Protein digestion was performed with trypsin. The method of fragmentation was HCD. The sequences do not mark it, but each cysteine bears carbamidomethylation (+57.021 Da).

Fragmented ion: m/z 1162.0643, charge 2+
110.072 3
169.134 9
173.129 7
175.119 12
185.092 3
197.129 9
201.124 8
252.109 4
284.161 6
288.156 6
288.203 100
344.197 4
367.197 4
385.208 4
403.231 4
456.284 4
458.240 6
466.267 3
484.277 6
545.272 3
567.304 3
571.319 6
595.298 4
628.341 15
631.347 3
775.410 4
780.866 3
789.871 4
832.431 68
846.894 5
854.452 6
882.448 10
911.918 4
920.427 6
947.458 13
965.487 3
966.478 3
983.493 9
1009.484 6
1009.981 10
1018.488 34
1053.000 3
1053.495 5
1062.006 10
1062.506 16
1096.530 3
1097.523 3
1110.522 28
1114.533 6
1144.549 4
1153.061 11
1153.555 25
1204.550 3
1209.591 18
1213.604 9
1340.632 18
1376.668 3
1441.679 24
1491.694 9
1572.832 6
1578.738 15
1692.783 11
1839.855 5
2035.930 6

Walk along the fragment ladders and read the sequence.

Precursor m/z 1162.0643, charge 2+, neutral mass 2322.114 Da.

The y series is read from the C-terminus and starts from water plus a proton (19.018):
y1 175.119: +156.101 = R
y2 288.203: +113.084 = L/I
y3 403.231: +115.028 = D
y5 571.319: +168.088 = perhaps A + P (order unknown)
y6 628.341: +57.022 = G
y7 775.410: +147.069 = F
y8 832.431: +57.021 = G
y9 947.458: +115.027 = D
y10 1110.522: +163.064 = Y
y11 1209.591: +99.069 = V
y12 1340.632: +131.041 = M
y13 1441.679: +101.047 = T
y14 1578.738: +137.059 = H
y15 1692.783: +114.045 = N
y16 1839.855: +147.072 = F
Mass difference, last y ion to MH+: 483.27 = a stretch that the mass alone does not identify

Reading the b ions from the N-terminus, with a proton (1.007) as the start:
b2 201.124: +200.117 = perhaps L/I + S, or T + V (order unknown)
b3 288.156: +87.032 = S
b4 385.208: +97.052 = P
b5 484.277: +99.069 = V
b6 631.347: +147.070 = F
b8 882.448: +251.101 = perhaps H + N (order unknown)
b9 983.493: +101.045 = T
b10 1114.533: +131.040 = M
b11 1213.604: +99.071 = V
b12 1376.668: +163.064 = Y
b13 1491.694: +115.026 = D
b(n) 2035.930: +544.236 = a stretch that the mass alone does not identify
Between the last b ion and the whole peptide (MH+ - H2O): 269.18 = perhaps L/I + R (order unknown)

So far the sequence reads [gap 200.117]SPVFNHTMVYDGFG[gap 168.088]DLR, with masses in place of the unread parts. Any L could be I.

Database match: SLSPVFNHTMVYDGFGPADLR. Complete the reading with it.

200.117: SL, 200.116 by calculation
168.088: PA, 168.090 by calculation
Its calculated mass is 2322.110 Da, and the precursor gives 2322.114.

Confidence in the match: 99%
Labelled peaks: y1+ = 175.12, y2+ = 288.20, y3+ = 403.23, y5+ = 571.32, y6+ = 628.34, y7+ = 775.41, y8+ = 832.43, y9+ = 947.46, y10+ = 1110.52, y11+ = 1209.59, y12+ = 1340.63, y13+ = 1441.68, y14+ = 1578.74, y14++ = 789.87, y15+ = 1692.78, y15++ = 846.89, y16+ = 1839.86, y16++ = 920.43, y18++ = 1018.49, y19++ = 1062.01, b2+ = 201.12, b3+ = 288.16, b4+ = 385.21, b5+ = 484.28, b6+ = 631.35, b8+ = 882.45, b9+ = 983.49, b10+ = 1114.53, b11+ = 1213.60, b12+ = 1376.67, b13+ = 1491.69, b19+ = 2035.93, y14-H2O++ = 780.87, y16-NH3++ = 911.92, y18-H2O++ = 1009.48, y18-NH3++ = 1009.98, y19-H2O++ = 1053.00, y19-NH3++ = 1053.50, b4-H2O+ = 367.20, b5-H2O+ = 466.27, b9-H2O+ = 965.49, b10-H2O+ = 1096.53, a2+ = 173.13, a5+ = 456.28, a8+ = 854.45, precursor-H2O++ = 1153.06, precursor-NH3++ = 1153.56, int. PV-CO = 169.13, int. SP = 185.09, int. PV = 197.13, int. NH = 252.11, int. SPV = 284.16, int. PVF = 344.20, int. PVFN = 458.24, int. PVFNH = 595.30, H immonium = 110.07, y19++ M+1 = 1062.51, b10-H2O+ M+1 = 1097.52